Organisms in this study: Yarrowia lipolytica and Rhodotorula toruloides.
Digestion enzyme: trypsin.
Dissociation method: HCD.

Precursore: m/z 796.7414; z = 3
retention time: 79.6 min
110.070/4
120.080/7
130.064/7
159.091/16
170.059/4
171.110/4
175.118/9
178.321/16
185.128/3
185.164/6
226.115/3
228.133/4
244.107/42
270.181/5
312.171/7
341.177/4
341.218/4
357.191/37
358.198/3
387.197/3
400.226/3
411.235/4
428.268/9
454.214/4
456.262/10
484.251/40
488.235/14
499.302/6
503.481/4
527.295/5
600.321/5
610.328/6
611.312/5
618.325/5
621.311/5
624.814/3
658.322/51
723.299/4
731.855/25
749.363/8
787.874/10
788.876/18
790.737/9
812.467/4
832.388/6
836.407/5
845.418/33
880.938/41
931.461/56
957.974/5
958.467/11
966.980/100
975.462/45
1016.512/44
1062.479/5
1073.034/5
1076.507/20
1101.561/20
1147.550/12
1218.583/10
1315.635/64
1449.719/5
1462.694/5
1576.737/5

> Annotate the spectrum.
y1 = 175.118, y3 = 387.197, y4 = 484.251, y5 = 621.311, y6 = 749.363, y8 = 975.462, y8++ = 488.235, y9 = 1076.507, y10 = 1147.550, y11 = 1218.583, y12 = 1315.635, y12++ = 658.322, y13 = 1462.694, y13++ = 731.855, y14 = 1576.737, y14++ = 788.876, y15++ = 845.418, y16++ = 880.938, y17++ = 931.461, y18++ = 966.980, y19++ = 1016.512, y21++ = 1101.561, b2 = 244.107, b3 = 357.191, b4 = 456.262, b5 = 527.295, b8 = 812.467, y15-H2O++ = 836.407, y18-H2O++ = 957.974, y18-NH3++ = 958.467, b6-H2O = 610.328, a5 = 499.302, precursor-H2O+++ = 790.737, internal AL = 185.128, internal LN = 228.133, internal GLV = 270.181, internal GLVA = 341.218, immonium H = 110.070, immonium F = 120.080, immonium W = 159.091

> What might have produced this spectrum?
WGLVATALNFPAATPEQHPPDR [almost certain]

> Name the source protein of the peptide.
BY PROTMAP: gi|472586955|gb|EMS24454.1| ARID/BRIGHT DNA-binding domain containing protein [Rhodosporidium toruloides NP11] gi|647394861|emb|CDR36095.1| RHTO0S01e14158g1_1 [Rhodosporidium toruloides] (FGENESH: predicted gene_9.145, A0A0K3CJ18, Rhodotorula toruloides), residues 339 to 360.

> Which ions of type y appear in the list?
y1, y3, y4, y5, y6, y8, y9, y10, y11, y12, y13, y14, y15, y16, y17, y18, y19 and y21.

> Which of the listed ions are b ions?
b2, b3, b4, b5 and b8.

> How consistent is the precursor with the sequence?
The deviation from the calculated m/z of 796.7414 is +0.1 ppm.